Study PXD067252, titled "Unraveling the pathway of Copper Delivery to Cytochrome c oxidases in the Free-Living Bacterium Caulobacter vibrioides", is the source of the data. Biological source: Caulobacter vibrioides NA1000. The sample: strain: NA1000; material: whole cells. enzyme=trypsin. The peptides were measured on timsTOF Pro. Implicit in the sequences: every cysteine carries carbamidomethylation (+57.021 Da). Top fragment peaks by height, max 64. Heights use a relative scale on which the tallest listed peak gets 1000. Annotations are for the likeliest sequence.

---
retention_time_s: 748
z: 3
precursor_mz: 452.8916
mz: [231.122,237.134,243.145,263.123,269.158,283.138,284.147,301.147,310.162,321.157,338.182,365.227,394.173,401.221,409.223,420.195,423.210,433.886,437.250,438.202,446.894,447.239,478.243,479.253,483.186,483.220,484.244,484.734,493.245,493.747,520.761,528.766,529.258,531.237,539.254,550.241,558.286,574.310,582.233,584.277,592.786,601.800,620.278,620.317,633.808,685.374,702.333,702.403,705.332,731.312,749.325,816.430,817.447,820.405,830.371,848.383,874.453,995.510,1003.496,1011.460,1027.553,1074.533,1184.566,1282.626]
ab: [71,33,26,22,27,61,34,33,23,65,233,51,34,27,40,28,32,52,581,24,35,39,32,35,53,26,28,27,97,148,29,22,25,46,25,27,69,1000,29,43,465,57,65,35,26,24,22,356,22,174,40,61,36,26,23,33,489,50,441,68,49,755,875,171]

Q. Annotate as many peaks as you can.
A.
338.182 → y2 +YR
437.250 → y3 +V
574.310 → y4 +H
702.403 → y5 +K
409.223 → y6^2 +D
874.453 → y7 +G
1003.496 → y8 +E
1074.533 → y9 +A
601.800 → y10^2 +Q
433.886 → y11^3 +P
283.138 → b3 +GPQ
483.220 → b5 +AE
321.157 → y2-17
685.374 → y5-17
493.245 → y8-18^2
528.766 → y9-18^2
529.258 → y9-17^2
1184.566 → y10-18
592.786 → y10-18^2
1282.626 → y11-17
446.894 → parent-18^3
237.134 → internal HV
365.227 → internal KHV

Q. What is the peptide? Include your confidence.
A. GPQAEGDKHVYR
ID confidence: 0.99